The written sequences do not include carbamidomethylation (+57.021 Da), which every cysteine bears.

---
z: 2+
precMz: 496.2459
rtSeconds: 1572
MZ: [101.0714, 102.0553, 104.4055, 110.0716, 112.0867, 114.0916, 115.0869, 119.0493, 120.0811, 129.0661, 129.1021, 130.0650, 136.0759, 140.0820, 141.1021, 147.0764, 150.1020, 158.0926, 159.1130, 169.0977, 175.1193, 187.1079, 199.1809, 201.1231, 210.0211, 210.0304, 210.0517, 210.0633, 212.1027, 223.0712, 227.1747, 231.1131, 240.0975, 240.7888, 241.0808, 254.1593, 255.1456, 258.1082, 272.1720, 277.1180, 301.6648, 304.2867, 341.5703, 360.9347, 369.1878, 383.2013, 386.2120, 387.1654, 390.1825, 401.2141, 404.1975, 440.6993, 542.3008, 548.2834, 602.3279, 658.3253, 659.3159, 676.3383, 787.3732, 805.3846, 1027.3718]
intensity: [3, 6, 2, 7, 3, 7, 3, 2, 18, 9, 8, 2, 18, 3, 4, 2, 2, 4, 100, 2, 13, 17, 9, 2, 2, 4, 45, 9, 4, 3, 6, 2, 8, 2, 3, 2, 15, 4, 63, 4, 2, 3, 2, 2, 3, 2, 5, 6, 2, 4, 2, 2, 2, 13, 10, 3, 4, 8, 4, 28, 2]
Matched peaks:
175.1193  y1 +R
272.1720  y2 +P
401.2141  y3 +E
548.2834  y4 +F
676.3383  y5 +Q
805.3846  y6 +E
187.1079  b2 +SV
158.0926  y1-NH3
254.1593  y2-H2O
255.1456  y2-NH3
383.2013  y3-H2O
658.3253  y5-H2O
659.3159  y5-NH3
787.3732  y6-H2O
169.0977  b2-H2O
159.1130  a2
240.0975  int EQ-H2O
258.1082  int EQ
277.1180  int FE
101.0714  imm Q
102.0553  imm E
112.0867  imm R-NH3
120.0811  imm F
Best hit: SVEQFEPR 0.99
Modifications: none | Calculated monoisotopic mass: 990.4771 Da | Matched intensity: 62% | Backbone bonds with an ion: 6 of 7 | Measured neutral mass: 990.477 Da | Stretches of unproven order: S1-V2

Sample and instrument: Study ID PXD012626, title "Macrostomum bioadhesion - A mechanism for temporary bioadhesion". Organism: Macrostomum lignano. Conditions of this sample: strain: DV1. Proteins were cut into peptides with trypsin. Fragmentation: HCD; instrument: Q Exactive.